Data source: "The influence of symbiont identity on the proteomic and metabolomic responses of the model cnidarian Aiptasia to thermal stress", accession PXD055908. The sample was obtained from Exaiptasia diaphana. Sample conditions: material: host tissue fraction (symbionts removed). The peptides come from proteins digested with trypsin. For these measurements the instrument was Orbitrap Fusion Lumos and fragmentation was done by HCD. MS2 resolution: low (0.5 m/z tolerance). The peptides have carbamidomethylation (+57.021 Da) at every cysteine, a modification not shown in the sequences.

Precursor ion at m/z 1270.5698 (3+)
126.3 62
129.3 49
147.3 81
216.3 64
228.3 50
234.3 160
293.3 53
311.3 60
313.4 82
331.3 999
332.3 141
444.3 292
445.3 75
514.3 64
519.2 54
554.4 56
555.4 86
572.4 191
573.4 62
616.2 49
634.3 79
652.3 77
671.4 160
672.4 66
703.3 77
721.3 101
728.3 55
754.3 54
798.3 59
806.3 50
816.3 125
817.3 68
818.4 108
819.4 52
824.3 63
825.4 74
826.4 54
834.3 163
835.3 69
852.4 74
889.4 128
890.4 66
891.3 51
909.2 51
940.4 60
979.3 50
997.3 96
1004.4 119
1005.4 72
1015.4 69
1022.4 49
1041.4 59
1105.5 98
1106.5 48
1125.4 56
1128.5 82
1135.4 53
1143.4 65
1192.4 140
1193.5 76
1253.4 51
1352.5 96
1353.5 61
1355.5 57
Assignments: 147.3 [y(1)+], 234.3 [y(2)+], 331.3 [y(3)+], 444.3 [y(4)+], 572.4 [y(5)+], 671.4 [y(6)+], 818.4 [y(7)+], 889.4 [y(8)+], 1004.4 [y(9)+], 1105.5 [y(10)+], 1192.4 [y(11)+], 1352.5 [y(12)+], 798.3 [y(14)++], 652.3 [b(7)+], 852.4 [b(9)+], 1015.4 [b(10)+], 1143.4 [b(11)+], 554.4 [y(5)-H2O+], 555.4 [y(5)-NH3+], 519.2 [b(6)-H2O+], 634.3 [b(7)-H2O+], 721.3 [b(8)-H2O+], 834.3 [b(9)-H2O+], 997.3 [b(10)-H2O+], 1355.5 [b(13)-NH3+], 573.4 [y(5)+ iso1], 672.4 [y(6)+ iso1], 819.4 [y(7)+ iso1], 835.3 [b(9)-H2O+ iso1], 890.4 [y(8)+ iso1], 1005.4 [y(9)+ iso1], 1106.5 [y(10)+ iso1], 1193.5 [y(11)+ iso1], 1353.5 [y(12)+ iso1]
Top candidate: SGTGSFDSIYQQTTSQANINNDQCSTDAM(+15.99)VQLPSK (confidence 99%)
Mods: oxidation on M29
Chemical formula: C155H245N45O63S2
Monoisotopic mass: 3808.6792 Da
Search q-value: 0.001
From protein: Uncharacterized protein (A0A913X7A5)
Position in protein: 141-175
Observed mass: 3808.688 Da